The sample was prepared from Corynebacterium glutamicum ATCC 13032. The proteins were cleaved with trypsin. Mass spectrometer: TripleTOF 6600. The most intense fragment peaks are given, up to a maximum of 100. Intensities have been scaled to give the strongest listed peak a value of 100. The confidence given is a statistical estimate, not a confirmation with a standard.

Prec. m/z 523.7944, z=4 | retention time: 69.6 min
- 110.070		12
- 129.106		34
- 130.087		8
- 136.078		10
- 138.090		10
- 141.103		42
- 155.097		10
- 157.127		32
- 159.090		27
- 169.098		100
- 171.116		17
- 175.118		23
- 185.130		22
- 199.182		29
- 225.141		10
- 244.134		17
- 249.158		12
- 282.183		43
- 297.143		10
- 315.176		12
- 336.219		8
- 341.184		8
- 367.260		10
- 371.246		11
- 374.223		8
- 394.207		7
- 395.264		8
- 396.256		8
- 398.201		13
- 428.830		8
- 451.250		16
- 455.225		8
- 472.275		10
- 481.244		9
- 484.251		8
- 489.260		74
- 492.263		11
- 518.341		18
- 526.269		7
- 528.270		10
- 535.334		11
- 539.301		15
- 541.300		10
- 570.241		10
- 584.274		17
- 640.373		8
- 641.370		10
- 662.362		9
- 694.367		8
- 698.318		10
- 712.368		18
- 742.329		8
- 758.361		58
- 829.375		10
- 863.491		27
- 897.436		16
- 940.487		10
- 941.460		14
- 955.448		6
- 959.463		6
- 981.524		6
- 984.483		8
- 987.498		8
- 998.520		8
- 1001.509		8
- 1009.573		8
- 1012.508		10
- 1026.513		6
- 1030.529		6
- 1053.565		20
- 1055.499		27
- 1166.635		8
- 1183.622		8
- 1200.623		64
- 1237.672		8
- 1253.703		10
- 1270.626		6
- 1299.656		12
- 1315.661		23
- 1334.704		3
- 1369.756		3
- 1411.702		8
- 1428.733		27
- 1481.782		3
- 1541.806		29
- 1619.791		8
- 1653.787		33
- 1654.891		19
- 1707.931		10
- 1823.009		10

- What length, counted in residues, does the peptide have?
  Its length is 19 residues.

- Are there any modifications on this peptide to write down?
  None to report.

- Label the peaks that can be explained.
    159.090 imm W
  171.116 b2
  175.118 y1
  282.183 PAL internal
  395.264 PALI internal
  489.260 y3
  641.370 y17+++
  758.361 y6
  897.436 y7-NH3
  981.524 y18-NH3++
  984.483 y8-NH3
  1001.509 y8
  1055.499 y9-NH3
  1200.623 y10
  1315.661 y11
  1411.702 y12-NH3
  1428.733 y12
  1541.806 y13
  1654.891 y14
  1707.931 y15-H2O
  1823.009 y16

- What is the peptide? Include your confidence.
  LGVPALIIDKASRPGDQWR
Probability: 0.99

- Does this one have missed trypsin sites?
  1 in total, after K10.

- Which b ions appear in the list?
  b2.

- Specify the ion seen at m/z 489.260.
  The identity of the m/z 489.260 peak is y3: the last 3 residues (QWR), charge 1+.

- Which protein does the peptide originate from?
  Predicted flavoprotein involved in K+ transport (Cgl2887, Q8NLQ2), residues 28 to 46.